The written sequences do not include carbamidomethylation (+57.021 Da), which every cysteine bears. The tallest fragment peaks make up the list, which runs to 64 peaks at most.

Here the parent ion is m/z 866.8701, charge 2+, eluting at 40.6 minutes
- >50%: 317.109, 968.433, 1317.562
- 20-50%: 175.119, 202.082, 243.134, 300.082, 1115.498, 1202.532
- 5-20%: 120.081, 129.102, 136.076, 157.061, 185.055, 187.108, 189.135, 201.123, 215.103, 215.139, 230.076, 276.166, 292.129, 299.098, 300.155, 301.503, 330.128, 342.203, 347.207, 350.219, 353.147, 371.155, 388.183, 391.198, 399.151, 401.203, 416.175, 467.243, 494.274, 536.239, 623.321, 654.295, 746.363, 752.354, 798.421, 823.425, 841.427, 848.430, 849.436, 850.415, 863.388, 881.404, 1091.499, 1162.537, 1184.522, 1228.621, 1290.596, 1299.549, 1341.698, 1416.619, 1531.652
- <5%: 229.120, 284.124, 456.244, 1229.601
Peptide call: SNDVDSFSEEEFATR
Posterior probability: 99%
Mods: none
Molecular formula: C72H105N19O31
Precursor mass error: +1.9 ppm
Backbone bonds with an ion: 13 of 14
Fragment annotation:
* 120.081 = F immonium
* 175.119 = y1
* 185.055 = b2-NH3
* 187.108 = int(DV-CO)
* 202.082 = b2
* 215.103 = int(DV)
* 230.076 = int(ND)
* 276.166 = y2
* 299.098 = b3-H2O
* 300.082 = b3-NH3
* 317.109 = b3
* 330.128 = int(DVD)
* 347.207 = y3
* 388.183 = a4
* 399.151 = b4-NH3
* 416.175 = b4
* 494.274 = y4
* 623.321 = y5
* 752.354 = y6
* 863.388 = y7-H2O
* 881.404 = y7
* 968.433 = y8
* 1115.498 = y9
* 1184.522 = y10-H2O
* 1202.532 = y10
* 1299.549 = y11-H2O
* 1317.562 = y11
* 1416.619 = y12
* 1531.652 = y13

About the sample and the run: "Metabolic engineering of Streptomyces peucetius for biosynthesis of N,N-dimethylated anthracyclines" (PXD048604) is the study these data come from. The sample originates from Streptomyces peucetius subsp. caesius. Protease: trypsin. Instrument: Q Exactive HF, HCD.